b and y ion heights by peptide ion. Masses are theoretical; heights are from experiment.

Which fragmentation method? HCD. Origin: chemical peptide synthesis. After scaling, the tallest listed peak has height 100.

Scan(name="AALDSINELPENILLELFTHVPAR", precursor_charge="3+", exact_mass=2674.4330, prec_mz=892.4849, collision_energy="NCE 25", peaks=[(143.081, 4.6, "b2"), (175.119, 4.4, "y1"), (256.166, 9.2, "b3"), (343.209, 13.6, "y3"), (371.193, 16.6, "b4"), (442.277, 3.0, "y4"), (458.225, 15.5, "b5"), (571.309, 8.1, "b6"), (680.384, 9.3, "y6"), (685.352, 3.0, "b7"), (814.394, 10.5, "b8"), (827.452, 7.0, "y7"), (874.988, 100.0, "y15^2"), (927.478, 7.3, "b9"), (931.530, 42.8, "y16^2"), (996.052, 27.1, "y17^2"), (1053.073, 62.3, "y18^2"), (1069.579, 4.3, "y9"), (1109.615, 19.1, "y19^2"), (1153.131, 20.2, "y20^2"), (1182.663, 4.5, "y10"), (1210.645, 16.7, "y21^2")])

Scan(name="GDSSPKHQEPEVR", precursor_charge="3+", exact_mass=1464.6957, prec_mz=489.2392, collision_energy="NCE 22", peaks=[(173.056, 22.4, "b2"), (175.119, 4.1, "y1"), (250.645, 14.8, "y4^2"), (260.088, 4.1, "b3"), (274.187, 34.7, "y2"), (347.120, 4.7, "b4"), (355.167, 3.5, "b7^2"), (379.196, 16.5, "y6^2"), (419.196, 19.7, "b8^2"), (447.725, 7.4, "y7^2"), (483.717, 100.0, "b9^2"), (500.283, 86.1, "y4"), (511.773, 3.6, "y8^2"), (560.299, 79.9, "y9^2"), (596.765, 32.1, "b11^2"), (603.815, 31.9, "y10^2"), (629.325, 21.1, "y5"), (646.299, 3.6, "b12^2"), (647.331, 68.5, "y11^2"), (709.326, 9.6, "b7"), (757.384, 6.5, "y6"), (894.443, 5.3, "y7"), (966.428, 5.1, "b9")])

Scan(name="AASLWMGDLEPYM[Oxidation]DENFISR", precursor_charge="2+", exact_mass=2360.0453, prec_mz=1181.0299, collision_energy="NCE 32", peaks=[(175.119, 8.9, "y1"), (230.114, 26.0, "b3"), (262.151, 22.3, "y2"), (343.198, 20.6, "b4"), (375.235, 12.8, "y3"), (522.303, 4.4, "y4"), (529.277, 39.3, "b5"), (636.346, 12.2, "y5"), (644.287, 7.2, "y10^2"), (660.317, 18.2, "b6"), (765.389, 27.9, "y6"), (832.366, 8.6, "b8"), (880.416, 13.8, "y7"), (945.450, 4.3, "b9"), (1027.451, 8.5, "y8"), (1287.567, 100.0, "y10"), (1416.610, 20.5, "y11"), (1529.694, 7.8, "y12"), (1701.742, 10.8, "y14"), (1832.783, 4.1, "y15")])

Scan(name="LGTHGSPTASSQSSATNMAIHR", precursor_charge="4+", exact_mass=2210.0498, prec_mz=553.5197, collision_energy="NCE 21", peaks=[(171.113, 3.1, "b2"), (175.119, 5.1, "y1"), (312.178, 7.3, "y2"), (325.666, 2.8, "b7^2"), (371.195, 3.3, "y6^2"), (376.190, 18.1, "b8^2"), (405.868, 6.3, "y11^3"), (409.219, 2.1, "b4"), (411.709, 21.1, "b9^2"), (421.719, 5.0, "y7^2"), (425.262, 6.0, "y3"), (434.879, 14.0, "y12^3"), (455.225, 23.1, "b10^2"), (457.237, 6.5, "y8^2"), (463.889, 17.4, "y13^3"), (487.569, 7.2, "y14^3"), (496.299, 8.2, "y4"), (498.741, 4.9, "b11^2"), (500.753, 22.1, "y9^2"), (544.269, 100.0, "y10^2"), (553.602, 29.9, "y16^3"), (562.770, 13.3, "b12^2"), (606.286, 5.9, "b13^2"), (608.299, 47.4, "y11^2"), (627.340, 3.2, "y5"), (651.815, 54.6, "y12^2"), (680.989, 2.1, "y20^3"), (695.331, 67.0, "y13^2"), (699.996, 3.2, "y21^3"), (730.849, 35.8, "y14^2"), (741.382, 4.4, "y6"), (751.373, 10.8, "b8"), (781.373, 5.9, "y15^2"), (792.866, 2.5, "b17^2"), (822.410, 23.2, "b9"), (842.430, 2.9, "y7"), (909.442, 9.2, "b10"), (996.474, 2.7, "b11")])